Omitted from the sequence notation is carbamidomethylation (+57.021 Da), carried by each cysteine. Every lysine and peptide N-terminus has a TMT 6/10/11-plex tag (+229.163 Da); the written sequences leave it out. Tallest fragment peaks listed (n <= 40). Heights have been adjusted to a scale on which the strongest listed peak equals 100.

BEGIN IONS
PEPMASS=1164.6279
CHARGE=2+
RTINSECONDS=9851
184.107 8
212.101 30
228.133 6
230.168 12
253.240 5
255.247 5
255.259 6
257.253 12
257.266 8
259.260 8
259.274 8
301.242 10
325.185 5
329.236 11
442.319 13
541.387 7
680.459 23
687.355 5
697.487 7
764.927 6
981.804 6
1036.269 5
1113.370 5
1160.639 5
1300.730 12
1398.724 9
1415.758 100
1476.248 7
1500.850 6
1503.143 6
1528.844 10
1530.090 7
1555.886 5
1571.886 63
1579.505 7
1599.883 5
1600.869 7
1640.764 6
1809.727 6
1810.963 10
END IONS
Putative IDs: {"VIVRPVYEDDLAPNISDAL": 0.99}
Calculated monoisotopic mass: 2327.2576 Da | Explained intensity: 74% | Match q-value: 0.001 | Protein match: Uncharacterized protein (MGAL_10B021921, A0A8B6EXQ9) | Protein positions: 206-224 | Neutral mass: 2327.241 Da
Explained peaks:
1415.758	b10
1571.886	a12
212.101	internal-PN
680.459	b4-NH3
442.319	b2
1300.730	b9
230.168	whole tag
329.236	b1
1528.844	b11
301.242	a1
1810.963	b14
1398.724	b10-NH3
184.107	internal-PN-CO
697.487	b4
541.387	b3
228.133	internal-NI
1500.850	a11
764.927	b11²⁺
1599.883	b12
325.185	internal-PNI

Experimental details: Sample source (organism): Mytilus galloprovincialis. Sample conditions: material: oocytes; multiplexed conditions: seawater control, DMSO 1.5 M, ethylene glycol 1.5 M, each cryoprotectant with flash freezing or monitored slow freezing; fraction: 7. The proteins underwent trypsin digestion. Acquisition was done on LTQ Orbitrap Elite.